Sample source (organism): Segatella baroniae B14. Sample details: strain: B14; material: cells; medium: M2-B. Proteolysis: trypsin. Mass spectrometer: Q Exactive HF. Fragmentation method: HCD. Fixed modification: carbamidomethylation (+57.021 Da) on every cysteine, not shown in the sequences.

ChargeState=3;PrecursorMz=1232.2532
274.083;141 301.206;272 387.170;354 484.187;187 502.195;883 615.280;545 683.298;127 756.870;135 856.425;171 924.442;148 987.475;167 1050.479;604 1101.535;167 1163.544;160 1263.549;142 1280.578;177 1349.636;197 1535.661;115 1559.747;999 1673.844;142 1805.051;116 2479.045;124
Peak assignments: 1050.48 [y9+], 1163.54 [y10+], 1349.64 [y12+], 1559.75 [y14+], 274.08 [b2+], 387.17 [b3+], 502.20 [b4+], 615.28 [b5+], 856.43 [b7+], 484.19 [b4-H2O+], 683.30 [int. PLDNNE]
Match: [Formyl]-NMLDIQIPLDNNETYGYLPLADLPEAEYNAEK
Est. probability: 0.40
Alternatives: none
Neutral mass: 3693.738 Da